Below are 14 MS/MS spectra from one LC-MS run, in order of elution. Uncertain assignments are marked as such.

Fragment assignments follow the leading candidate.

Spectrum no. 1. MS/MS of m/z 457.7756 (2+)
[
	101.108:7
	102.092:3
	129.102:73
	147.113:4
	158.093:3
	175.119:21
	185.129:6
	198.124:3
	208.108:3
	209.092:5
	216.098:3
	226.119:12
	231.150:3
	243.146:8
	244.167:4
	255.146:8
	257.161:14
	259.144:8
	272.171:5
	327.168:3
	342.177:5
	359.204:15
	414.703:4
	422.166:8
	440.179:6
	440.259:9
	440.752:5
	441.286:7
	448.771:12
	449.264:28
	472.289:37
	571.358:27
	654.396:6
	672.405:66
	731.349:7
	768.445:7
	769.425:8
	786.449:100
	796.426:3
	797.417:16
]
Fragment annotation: 175.12 (y1 +R), 272.17 (y2 +P), 359.20 (y3 +S), 472.29 (y4 +I), 571.36 (y5 +V), 672.41 (y6 +T), 786.45 (y7 +N), 243.15 (b2 +KN), 158.09 (y1-NH3), 255.15 (y2-NH3), 342.18 (y3-NH3), 654.40 (y6-H2O), 768.45 (y7-H2O), 769.43 (y7-NH3), 226.12 (b2-NH3), 327.17 (b3-NH3), 101.11 (a1), 448.77 (p-H2O^2+), 449.26 (p-NH3^2+), 216.10 (int(NT))
Peptide call: KNTVISPR
Certainty: 0.99
Molecular formula: C39H71N13O12
Monoisotopic mass: 913.5345 Da
Protein's organism: Methanococcus maripaludis

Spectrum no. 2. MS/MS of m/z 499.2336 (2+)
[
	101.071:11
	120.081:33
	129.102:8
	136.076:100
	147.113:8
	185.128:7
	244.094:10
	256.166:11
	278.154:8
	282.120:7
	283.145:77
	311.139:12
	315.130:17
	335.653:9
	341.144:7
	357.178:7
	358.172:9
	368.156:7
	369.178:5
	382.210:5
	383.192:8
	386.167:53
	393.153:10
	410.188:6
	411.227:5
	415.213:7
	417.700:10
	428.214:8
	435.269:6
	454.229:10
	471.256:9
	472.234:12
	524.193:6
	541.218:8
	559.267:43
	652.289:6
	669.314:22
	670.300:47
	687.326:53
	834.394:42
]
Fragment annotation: 147.11 (y1 +K), 278.15 (y2 +M), 415.21 (y3 +H), 472.23 (y4 +G), 559.27 (y5 +S), 687.33 (y6 +Q), 834.39 (y7 +F), 417.70 (y7^2+), 311.14 (b2 +YF), 129.10 (y1-H2O), 669.31 (y6-H2O), 670.30 (y6-NH3), 335.65 (y6-NH3^2+), 283.15 (a2), 282.12 (int(SGH)), 101.07 (Imm-Q), 120.08 (Imm-F), 136.08 (Imm-Y)
Peptide call: YFQSGHMK
Certainty: 0.99
Molecular formula: C45H64N12O12S
Monoisotopic mass: 996.4487 Da
Protein's organism: Methanococcus maripaludis

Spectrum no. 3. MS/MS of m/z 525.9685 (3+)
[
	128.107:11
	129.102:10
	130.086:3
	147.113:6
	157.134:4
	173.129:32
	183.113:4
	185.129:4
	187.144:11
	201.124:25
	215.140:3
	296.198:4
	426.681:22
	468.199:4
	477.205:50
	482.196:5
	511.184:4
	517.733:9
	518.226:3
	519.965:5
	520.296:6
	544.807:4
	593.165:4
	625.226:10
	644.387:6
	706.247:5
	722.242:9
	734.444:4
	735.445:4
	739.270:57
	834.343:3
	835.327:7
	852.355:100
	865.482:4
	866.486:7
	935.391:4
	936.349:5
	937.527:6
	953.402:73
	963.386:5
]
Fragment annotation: 644.39 (y6), 544.81 (y10^2+), 519.97 (p-H2O^3+), 520.30 (p-NH3^3+)
Peptide call: QFIVHGHIAVNGKR
Certainty: 0.60
Next best: none of these - 0.40

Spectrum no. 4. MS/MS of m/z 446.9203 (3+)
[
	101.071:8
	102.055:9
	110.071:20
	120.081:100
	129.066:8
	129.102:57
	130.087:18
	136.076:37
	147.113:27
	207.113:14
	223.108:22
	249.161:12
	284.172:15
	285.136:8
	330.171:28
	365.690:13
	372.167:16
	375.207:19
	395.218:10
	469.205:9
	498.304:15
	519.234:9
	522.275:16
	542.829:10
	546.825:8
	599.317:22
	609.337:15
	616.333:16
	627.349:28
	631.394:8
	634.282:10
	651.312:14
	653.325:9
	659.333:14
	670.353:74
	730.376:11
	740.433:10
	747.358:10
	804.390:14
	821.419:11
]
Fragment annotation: 147.11 (y1 +K), 284.17 (y2 +H), 498.30 (y4 +TL), 627.35 (y5 +E), 740.43 (y6 +I), 599.32 (b5), 129.10 (y1-H2O), 130.09 (y1-NH3), 609.34 (y5-H2O), 546.83 (y9-NH3^2+), 469.21 (b4-NH3), 101.07 (Imm-Q), 102.06 (Imm-E), 110.07 (Imm-H)
Peptide call: DNQKLIETLHK
Certainty: 0.99
Molecular formula: C58H99N17O19
Monoisotopic mass: 1337.7303 Da
Protein's organism: Methanococcus maripaludis
Probable second peptide in the scan: YAHFPMK, charge 2, m/z 447.22; its peaks: 372.17 (b3), 375.21 (y3), 519.23 (b4), 522.28 (y4), 659.33 (y5), 730.38 (y6)

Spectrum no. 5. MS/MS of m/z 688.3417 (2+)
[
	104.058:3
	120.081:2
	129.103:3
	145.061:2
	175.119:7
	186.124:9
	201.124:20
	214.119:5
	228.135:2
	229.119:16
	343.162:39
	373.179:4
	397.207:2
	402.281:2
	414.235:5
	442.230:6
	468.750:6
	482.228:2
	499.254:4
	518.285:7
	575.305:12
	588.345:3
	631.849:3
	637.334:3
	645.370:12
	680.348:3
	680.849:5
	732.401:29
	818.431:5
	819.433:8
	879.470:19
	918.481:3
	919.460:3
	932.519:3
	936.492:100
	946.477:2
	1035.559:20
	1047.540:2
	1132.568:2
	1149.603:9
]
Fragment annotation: 818.43 (y8), 145.06 (b2 +SG), 129.10 (y1-H2O), 373.18 (y3-H2O)
Peptide call: SGANDLGGTLVEDK
Certainty: 0.60
Next best: none of these - 0.40

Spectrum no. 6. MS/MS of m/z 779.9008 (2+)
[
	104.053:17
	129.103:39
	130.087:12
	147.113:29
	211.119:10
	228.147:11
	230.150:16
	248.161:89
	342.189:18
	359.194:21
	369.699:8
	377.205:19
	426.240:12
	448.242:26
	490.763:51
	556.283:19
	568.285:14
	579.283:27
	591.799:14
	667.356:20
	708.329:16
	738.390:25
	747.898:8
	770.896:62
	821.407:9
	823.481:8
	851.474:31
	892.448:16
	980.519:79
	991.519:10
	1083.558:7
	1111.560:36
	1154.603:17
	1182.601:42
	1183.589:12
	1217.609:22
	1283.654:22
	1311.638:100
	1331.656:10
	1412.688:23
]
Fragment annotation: 147.11 (y1 +K), 248.16 (y2 +T), 377.21 (y3 +E), 448.24 (y4 +A), 579.28 (y5 +M), 708.33 (y6 +E), 821.41 (y7 +L), 892.45 (y8 +A), 991.52 (y9 +V), 1217.61 (y11 +PE), 1331.66 (y12 +N), 228.15 (b2 +AR), 342.19 (b3 +N), 568.29 (b5 +PE), 667.36 (b6 +V), 738.39 (b7 +A), 369.70 (b7^2+), 851.47 (b8 +L), 426.24 (b8^2+), 980.52 (b9 +E), 490.76 (b9^2+), 1111.56 (b10 +M), 556.28 (b10^2+), 1182.60 (b11 +A), 591.80 (b11^2+), 1311.64 (b12 +E), 1412.69 (b13 +T), 129.10 (y1-H2O), 130.09 (y1-NH3), 230.15 (y2-H2O), 359.19 (y3-H2O), 211.12 (b2-NH3), 823.48 (a8), 1083.56 (a10), 1154.60 (a11), 770.90 (p-H2O^2+), 104.05 (Imm-M)
Peptide call: ARNPEVALEMAETK
Certainty: 0.99
Molecular formula: C65H111N19O23S
Monoisotopic mass: 1557.7821 Da
Protein's organism: Methanococcus maripaludis

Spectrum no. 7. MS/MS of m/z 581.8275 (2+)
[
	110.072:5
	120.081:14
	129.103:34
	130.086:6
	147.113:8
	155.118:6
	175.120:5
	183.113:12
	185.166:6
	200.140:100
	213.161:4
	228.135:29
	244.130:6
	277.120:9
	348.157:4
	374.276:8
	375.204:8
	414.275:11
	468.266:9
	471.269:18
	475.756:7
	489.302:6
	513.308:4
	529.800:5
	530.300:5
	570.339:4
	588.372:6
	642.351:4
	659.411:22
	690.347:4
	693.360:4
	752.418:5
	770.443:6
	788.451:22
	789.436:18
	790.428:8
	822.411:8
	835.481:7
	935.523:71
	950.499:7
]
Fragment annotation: 147.11 (y1 +K), 374.28 (y3 +KV), 489.30 (y4 +D), 588.37 (y5 +V), 659.41 (y6 +A), 788.45 (y7 +E), 935.52 (y8 +F), 468.27 (y8^2+), 228.14 (b2 +NI), 375.20 (b3 +F), 129.10 (y1-H2O), 130.09 (y1-NH3), 770.44 (y7-H2O), 200.14 (a2), 244.13 (int(DK)), 277.12 (int(FE)), 348.16 (int(FEA)), 120.08 (Imm-F)
Peptide call: NIFEAVDKVK
Certainty: 0.99
Molecular formula: C53H87N13O16
Monoisotopic mass: 1161.6394 Da
Protein's organism: Methanococcus maripaludis

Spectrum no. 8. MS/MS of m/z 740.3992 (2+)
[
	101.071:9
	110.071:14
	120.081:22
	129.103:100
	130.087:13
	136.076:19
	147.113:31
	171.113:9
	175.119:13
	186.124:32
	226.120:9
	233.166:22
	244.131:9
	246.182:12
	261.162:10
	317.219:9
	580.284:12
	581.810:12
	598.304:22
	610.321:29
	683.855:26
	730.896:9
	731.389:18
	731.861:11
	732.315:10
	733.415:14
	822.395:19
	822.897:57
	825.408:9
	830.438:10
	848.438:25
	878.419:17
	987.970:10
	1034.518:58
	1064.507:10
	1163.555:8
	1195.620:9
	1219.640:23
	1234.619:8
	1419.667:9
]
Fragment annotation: 147.11 (y1 +K), 246.18 (y2 +V), 317.22 (y3 +A), 733.42 (y7), 848.44 (y8 +D), 1034.52 (y9 +W), 581.81 (y10^2+ +K), 1219.64 (y11 +G), 610.32 (y11^2+), 683.86 (y12^2+ +F), 261.16 (b2 +LF), 1064.51 (b9), 1234.62 (b11 +VA), 129.10 (y1-H2O), 130.09 (y1-NH3), 233.17 (a2), 731.39 (p-H2O^2+), 171.11 (int(VA)), 186.12 (int(GK)), 120.08 (Imm-F)
Peptide call: LFGKWDSETVAVK
Certainty: 0.99
Molecular formula: C69H106N16O20
Monoisotopic mass: 1478.7769 Da
Protein's organism: Methanococcus maripaludis

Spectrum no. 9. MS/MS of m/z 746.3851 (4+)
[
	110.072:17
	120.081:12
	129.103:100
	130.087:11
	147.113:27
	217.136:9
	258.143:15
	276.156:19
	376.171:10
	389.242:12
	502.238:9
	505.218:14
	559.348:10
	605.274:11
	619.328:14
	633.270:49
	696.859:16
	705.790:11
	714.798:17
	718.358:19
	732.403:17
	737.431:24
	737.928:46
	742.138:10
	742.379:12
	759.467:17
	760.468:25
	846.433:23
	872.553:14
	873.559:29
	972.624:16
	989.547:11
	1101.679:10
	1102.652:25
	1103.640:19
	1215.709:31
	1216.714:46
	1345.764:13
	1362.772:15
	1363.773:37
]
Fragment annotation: 147.11 (y1 +K), 276.16 (y2 +E), 619.33 (y10^2+), 846.43 (y14^2+), 129.10 (y1-H2O), 130.09 (y1-NH3), 258.14 (y2-H2O), 742.14 (p-NH3^4+), 110.07 (Imm-H), 120.08 (Imm-F)
Peptide call: [Gln->pyro-Glu]-QFSKYLEKGLNPEDLPEHVEELKEK
Certainty: 0.60
Next best: none of these - 0.40

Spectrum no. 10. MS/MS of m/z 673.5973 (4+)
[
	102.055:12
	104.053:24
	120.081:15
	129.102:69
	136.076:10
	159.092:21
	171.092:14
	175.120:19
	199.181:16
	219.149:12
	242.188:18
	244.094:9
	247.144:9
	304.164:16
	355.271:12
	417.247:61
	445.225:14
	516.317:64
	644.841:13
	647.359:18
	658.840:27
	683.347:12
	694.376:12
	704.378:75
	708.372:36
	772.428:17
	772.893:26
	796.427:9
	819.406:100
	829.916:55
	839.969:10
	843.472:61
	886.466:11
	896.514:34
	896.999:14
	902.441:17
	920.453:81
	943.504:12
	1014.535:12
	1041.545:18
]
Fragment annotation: 175.12 (y1 +R), 304.16 (y2 +E), 417.25 (y3 +I), 516.32 (y4 +V), 647.36 (y5 +M), 704.38 (y6 +G), 819.41 (y7 +D), 920.45 (y8 +T), 242.19 (b2 +IK), 355.27 (b3 +I), 658.84 (b11^2+), 708.37 (b12^2+ +V), 772.89 (b13^2+ +E), 829.92 (b14^2+ +N), 886.47 (b15^2+ +I), 902.44 (y8-H2O), 244.09 (int(EN)), 102.06 (Imm-E), 104.05 (Imm-M), 159.09 (Imm-W)
Peptide call: IKITDANKDMWVENITDGMVIER
Certainty: 0.99
Molecular formula: C116H191N31O38S2
Monoisotopic mass: 2690.3408 Da
Protein's organism: Methanococcus maripaludis

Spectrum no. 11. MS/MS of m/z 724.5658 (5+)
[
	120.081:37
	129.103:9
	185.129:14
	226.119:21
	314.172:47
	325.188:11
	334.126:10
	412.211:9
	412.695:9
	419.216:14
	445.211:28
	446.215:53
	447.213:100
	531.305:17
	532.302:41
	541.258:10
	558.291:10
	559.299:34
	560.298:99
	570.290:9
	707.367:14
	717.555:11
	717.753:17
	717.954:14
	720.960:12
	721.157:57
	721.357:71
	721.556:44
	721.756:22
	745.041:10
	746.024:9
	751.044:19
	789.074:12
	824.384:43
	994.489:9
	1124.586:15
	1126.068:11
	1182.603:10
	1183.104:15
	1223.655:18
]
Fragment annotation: 824.38 (y7), 412.70 (y7^2+), 994.49 (y9 +GL), 746.02 (y19^3+), 1126.07 (b19^2+), 751.04 (b19^3+), 1182.60 (b20^2+ +L), 129.10 (y1-H2O), 570.29 (b10-H2O^2+), 720.96 (p-H2O^5+), 721.16 (p-NH3^5+), 120.08 (Imm-F), 721.36 (p-NH3^5+ iso1), 721.56 (p-NH3^5+ iso2), 721.76 (p-NH3^5+ iso3), 1183.10 (b20^2+ iso1)
Peptide call: EIKREGLDTDLLTEEHLEELFNGLSEDKMSK
Certainty: 0.60
Next best: none of these - 0.40

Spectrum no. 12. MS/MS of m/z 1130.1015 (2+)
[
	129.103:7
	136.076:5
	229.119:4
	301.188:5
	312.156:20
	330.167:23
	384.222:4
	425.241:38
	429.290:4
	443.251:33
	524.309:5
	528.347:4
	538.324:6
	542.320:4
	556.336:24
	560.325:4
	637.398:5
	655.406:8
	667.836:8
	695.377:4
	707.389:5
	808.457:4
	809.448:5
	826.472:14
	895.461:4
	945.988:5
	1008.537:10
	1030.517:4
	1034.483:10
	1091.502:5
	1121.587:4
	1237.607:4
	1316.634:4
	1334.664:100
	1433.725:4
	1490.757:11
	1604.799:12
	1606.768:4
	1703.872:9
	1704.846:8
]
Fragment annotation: 301.19 (y3 +GPK), 560.33 (y5 +MK), 707.39 (y6 +F), 895.46 (y8 +GM), 1008.54 (y9 +L), 1237.61 (y12 +GGD), 1334.66 (y13 +P), 667.84 (y13^2+), 1433.73 (y14 +V), 1490.76 (y15 +G), 1604.80 (y16 +N), 1703.87 (y17 +V), 229.12 (b2 +DL), 330.17 (b3 +T), 443.25 (b4 +I), 556.34 (b5 +I), 655.41 (b6 +V), 826.47 (b8 +NG), 129.10 (y1-H2O), 312.16 (b3-H2O), 425.24 (b4-H2O), 538.32 (b5-H2O), 637.40 (b6-H2O), 808.46 (b8-H2O), 809.45 (b8-NH3), 1121.59 (p-NH3^2+), 384.22 (int(IVNG))
Peptide call: DLTIIVNGVPGGDLGMFMKGPK
Certainty: 0.99
Molecular formula: C101H167N25O29S2
Monoisotopic mass: 2258.1803 Da
Protein's organism: Methanococcus maripaludis

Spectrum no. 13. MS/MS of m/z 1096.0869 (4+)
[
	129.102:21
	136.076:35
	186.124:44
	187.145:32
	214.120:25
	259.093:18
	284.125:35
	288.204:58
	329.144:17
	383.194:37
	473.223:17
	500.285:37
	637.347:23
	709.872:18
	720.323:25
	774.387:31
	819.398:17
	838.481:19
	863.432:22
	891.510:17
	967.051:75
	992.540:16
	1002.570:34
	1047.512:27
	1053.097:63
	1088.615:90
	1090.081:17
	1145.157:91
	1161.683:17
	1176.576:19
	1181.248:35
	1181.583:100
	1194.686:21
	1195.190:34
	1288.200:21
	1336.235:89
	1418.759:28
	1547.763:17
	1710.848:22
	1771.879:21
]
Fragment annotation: 288.20 (y2 +IR), 500.29 (y4 +PD), 637.35 (y5 +H), 992.54 (y8 +LEI), 838.48 (y15^2+), 967.05 (y18^2+ +GTV), 1002.57 (y19^2+ +A), 1053.10 (y20^2+ +T), 1088.62 (y21^2+ +A), 1145.16 (y22^2+ +I), 1194.69 (y23^2+ +V), 1336.24 (y26^2+ +PDA), 214.12 (b2 +NV), 329.14 (b3 +D), 720.32 (b6 +YDI), 819.40 (b7 +V), 1176.58 (b10 +QKT), 709.87 (b12^2+ +LE), 1547.76 (b13 +E), 774.39 (b13^2+), 1710.85 (b14 +Y), 186.12 (a2), 259.09 (int(EE)), 284.13 (int(PDA)), 383.19 (int(PDAV)), 473.22 (int(TLEE)), 136.08 (Imm-Y), 1195.19 (y23^2+ iso1)
Peptide call: NVDYDIVQKTLEEYPDAVIATAGTVGTVIANKLEIHPDIR
Certainty: 0.90
Molecular formula: C195H314N50O64
Monoisotopic mass: 4380.2853 Da
Protein's organism: Methanococcus maripaludis

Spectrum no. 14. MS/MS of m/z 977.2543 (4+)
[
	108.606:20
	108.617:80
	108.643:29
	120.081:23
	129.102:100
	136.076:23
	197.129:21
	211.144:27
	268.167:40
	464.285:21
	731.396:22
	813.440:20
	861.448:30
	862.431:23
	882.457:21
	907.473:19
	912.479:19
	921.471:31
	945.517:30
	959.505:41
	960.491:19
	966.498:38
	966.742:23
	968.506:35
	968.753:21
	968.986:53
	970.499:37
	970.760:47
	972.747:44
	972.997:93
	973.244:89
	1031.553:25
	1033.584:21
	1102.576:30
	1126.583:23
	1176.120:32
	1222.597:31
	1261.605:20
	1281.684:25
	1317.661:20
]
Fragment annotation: 861.45 (y7), 1031.55 (y9 +GI), 1102.58 (y10 +A), 1317.66 (y12 +NT), 813.44 (b8), 129.10 (y1-H2O), 882.46 (b9-H2O), 972.75 (p-H2O^4+), 973.00 (p-NH3^4+), 120.08 (Imm-F), 136.08 (Imm-Y), 973.24 (p-NH3^4+ iso1)
Peptide call: VIDDSALVSLTASSIQNILEAAFTENTAGITYSYVTK
Certainty: 0.60
Next best: none of these - 0.40

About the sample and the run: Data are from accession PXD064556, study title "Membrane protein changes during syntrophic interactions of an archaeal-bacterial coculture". The study's record names Nitratidesulfovibrio vulgaris str. Hildenborough and Methanococcus maripaludis S2. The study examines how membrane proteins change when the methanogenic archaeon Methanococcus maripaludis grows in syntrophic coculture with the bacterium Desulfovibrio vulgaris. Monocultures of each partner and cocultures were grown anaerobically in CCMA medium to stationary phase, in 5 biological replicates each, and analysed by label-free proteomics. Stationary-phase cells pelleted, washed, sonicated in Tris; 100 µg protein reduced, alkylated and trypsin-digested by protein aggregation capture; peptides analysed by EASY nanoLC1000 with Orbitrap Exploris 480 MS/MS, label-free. Sample conditions: treatment: monoculture; material: whole cells; medium: CCMA medium, anaerobic, 37 °C; time: stationary phase. Protease for the digest: trypsin. Fragmentation by HCD; spectra measured on Orbitrap Exploris 480.